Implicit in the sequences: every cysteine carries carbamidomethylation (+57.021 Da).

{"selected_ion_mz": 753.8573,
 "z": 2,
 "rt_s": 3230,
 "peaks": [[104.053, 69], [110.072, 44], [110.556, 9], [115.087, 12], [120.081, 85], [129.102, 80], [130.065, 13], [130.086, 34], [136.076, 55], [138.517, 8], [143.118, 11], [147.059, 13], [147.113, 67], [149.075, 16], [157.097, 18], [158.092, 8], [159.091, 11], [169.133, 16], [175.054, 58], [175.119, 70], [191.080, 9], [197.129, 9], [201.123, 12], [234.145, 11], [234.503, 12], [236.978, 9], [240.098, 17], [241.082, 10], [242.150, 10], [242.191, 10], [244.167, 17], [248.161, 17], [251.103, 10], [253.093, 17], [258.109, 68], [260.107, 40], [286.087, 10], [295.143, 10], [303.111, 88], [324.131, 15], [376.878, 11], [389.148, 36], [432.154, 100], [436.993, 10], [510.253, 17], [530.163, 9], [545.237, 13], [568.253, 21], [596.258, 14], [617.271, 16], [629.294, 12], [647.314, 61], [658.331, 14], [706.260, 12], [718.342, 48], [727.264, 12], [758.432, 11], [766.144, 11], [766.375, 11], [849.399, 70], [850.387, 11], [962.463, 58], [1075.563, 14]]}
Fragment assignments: 147.113 -> y1, 248.161 -> y2, 510.253 -> y4, 647.314 -> y5, 718.342 -> y6, 849.399 -> y7, 962.463 -> y8, 1075.563 -> y9, 175.054 -> b1, 303.111 -> b2, 432.154 -> b3, 545.237 -> b4, 658.331 -> b5, 129.102 -> y1-18, 130.086 -> y1-17, 629.294 -> y5-18, 286.087 -> b2-17, 147.059 -> a1, 240.098 -> int. QE-18, 253.093 -> int. HD, 258.109 -> int. QE, 324.131 -> int. AHD, 104.053 -> imm(M), 110.072 -> imm(H), 120.081 -> imm(F)
Matches:
1) [Carbamyl]-MQELLMAHDFTK	99%
Modified residues: carbamylation on the N-terminus; Calculated monoisotopic mass: 1505.7007 Da; Explained intensity: 64%; Source protein: EH domain-containing protein 2 (EHD2, Q9NZN4); Protein's organism: Homo sapiens; Precursor neutral mass: 1505.700 Da; Residues whose order the peaks leave open: D9-F10

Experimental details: The sample was prepared from Homo sapiens. Sample conditions: material: lung tissue; clinical group: lung squamous cell carcinoma tumor; method: label-free LC-MS/MS, Q Exactive, basic reversed-phase fractionation; fraction: bRPLC fraction 03. Cleavage enzyme: trypsin. Fragmentation | HCD.